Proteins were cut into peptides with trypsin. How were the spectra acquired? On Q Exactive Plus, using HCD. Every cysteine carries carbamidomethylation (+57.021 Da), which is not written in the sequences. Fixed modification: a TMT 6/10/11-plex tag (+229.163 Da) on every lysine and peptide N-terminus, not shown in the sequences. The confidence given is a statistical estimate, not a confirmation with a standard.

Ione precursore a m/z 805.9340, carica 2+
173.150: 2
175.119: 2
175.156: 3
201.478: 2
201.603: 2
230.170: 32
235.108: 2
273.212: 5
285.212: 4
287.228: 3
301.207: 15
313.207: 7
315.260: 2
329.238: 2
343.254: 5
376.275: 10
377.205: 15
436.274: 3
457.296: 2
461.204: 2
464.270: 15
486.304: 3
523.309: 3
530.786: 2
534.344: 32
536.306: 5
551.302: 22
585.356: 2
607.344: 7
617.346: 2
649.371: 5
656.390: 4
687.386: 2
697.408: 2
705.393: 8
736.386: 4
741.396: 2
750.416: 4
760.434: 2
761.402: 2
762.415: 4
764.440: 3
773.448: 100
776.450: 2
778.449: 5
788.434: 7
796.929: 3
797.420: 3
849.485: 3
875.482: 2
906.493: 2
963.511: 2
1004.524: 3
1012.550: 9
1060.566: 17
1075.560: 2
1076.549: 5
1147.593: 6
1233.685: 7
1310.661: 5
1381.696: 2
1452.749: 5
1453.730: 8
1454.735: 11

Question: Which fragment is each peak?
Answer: y1 376.275, y2 536.306, y3 607.344, y4 736.386, y6 906.493, y7 963.511, y8 1060.566, y8^2 530.786, y9 1147.593, y10 1310.661, b1 301.207, b2 464.270, b3 551.302, b7 875.482, b8 1004.524, b9 1075.560, a1 273.212, a2 436.274, a3 523.309, parent-H2O^2 796.929, parent-NH3^2 797.420, cleaved tag 230.170

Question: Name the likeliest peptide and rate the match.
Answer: AYSPGVAEACK (99%)